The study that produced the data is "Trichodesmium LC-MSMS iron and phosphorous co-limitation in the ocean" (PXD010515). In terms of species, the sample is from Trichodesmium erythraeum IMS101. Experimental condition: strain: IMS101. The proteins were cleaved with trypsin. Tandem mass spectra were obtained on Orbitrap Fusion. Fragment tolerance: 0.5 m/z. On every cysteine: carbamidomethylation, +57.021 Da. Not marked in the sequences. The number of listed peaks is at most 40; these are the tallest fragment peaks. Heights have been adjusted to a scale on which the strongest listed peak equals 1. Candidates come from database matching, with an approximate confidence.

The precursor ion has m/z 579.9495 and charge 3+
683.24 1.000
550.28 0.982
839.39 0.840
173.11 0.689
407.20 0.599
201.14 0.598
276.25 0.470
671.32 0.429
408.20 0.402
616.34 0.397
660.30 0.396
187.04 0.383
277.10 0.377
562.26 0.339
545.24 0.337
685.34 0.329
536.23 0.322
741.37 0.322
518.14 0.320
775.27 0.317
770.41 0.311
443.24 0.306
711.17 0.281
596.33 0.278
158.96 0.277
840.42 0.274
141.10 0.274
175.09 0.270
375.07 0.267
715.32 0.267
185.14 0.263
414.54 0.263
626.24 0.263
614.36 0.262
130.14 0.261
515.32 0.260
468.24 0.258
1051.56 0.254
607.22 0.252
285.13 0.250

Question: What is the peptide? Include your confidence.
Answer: TVIWNGPMGVFEMEK (0.99)

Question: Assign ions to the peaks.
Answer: 276.25 -> y2 | 407.20 -> y3 | 536.23 -> y4 | 683.24 -> y5 | 839.39 -> y7 | 201.14 -> b2 | 614.36 -> b5 | 671.32 -> b6 | 130.14 -> y1-NH3 | 596.33 -> b5-H2O | 173.11 -> a2 | 158.96 -> imm W | 840.42 -> y7 isotope

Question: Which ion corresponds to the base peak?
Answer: Peak m/z 683.24 -> y5: the last 5 residues (FEMEK), charge 1+.

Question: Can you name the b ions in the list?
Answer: b2, b5 and b6.

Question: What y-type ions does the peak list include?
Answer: y2, y3, y4, y5 and y7.

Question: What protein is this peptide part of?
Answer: Phosphoglycerate kinase (pgk, Q10Z46), residues 316 to 330.